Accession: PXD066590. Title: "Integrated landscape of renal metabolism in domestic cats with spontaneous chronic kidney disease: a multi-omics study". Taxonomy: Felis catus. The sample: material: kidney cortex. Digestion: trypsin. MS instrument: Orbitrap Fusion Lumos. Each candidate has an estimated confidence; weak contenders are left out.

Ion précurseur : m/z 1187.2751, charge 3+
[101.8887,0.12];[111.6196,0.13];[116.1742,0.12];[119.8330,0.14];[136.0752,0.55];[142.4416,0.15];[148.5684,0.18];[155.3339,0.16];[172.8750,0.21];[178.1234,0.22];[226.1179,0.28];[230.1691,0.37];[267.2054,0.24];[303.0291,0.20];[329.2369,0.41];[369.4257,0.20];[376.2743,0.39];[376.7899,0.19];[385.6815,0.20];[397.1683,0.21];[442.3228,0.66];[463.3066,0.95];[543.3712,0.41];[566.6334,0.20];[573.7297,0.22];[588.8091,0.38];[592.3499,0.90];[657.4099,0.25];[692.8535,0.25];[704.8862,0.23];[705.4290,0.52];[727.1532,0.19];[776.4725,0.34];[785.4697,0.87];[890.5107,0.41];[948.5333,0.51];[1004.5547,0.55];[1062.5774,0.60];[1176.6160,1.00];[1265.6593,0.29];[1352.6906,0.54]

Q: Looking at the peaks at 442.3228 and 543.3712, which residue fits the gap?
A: Delta = 101.0484; match: threonine (T) (residue mass 101.0477).

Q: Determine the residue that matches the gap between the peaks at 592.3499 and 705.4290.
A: That is a gap of 113.0791, so it matches leucine or isoleucine (L/I) (residue mass 113.0841).

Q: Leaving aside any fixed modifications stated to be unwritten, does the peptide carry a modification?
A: Yes. To be listed: a TMT 6/10/11-plex tag on the N-terminus and a TMT 6/10/11-plex tag on K28.

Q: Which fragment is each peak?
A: 376.2743 = y1 +K(tmt), 463.3066 = y2 +S, 592.3499 = y3 +E, 705.4290 = y4 +L, 776.4725 = y5 +A, 890.5107 = y6 +N, 1004.5547 = y7 +N, 1265.6593 = y9 +NF, 1352.6906 = y10 +S, 329.2369 = b1 +(tmt)-V, 442.3228 = b2 +I, 543.3712 = b3 +T, 657.4099 = b4 +N, 785.4697 = b5 +Q, 948.5333 = b6 +Y, 1062.5774 = b7 +N, 1176.6160 = b8 +N, 226.1179 = internal PAG, 136.0752 = Imm-Y, 230.1691 = intact tag

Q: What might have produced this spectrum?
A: (tmt)-VITNQYNNPAGLYSSENISNFNNALESK(tmt) [secure]

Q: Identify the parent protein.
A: PDZ and LIM domain 1 (PDLIM1, A0ABI7XWP8), residues 173 to 200.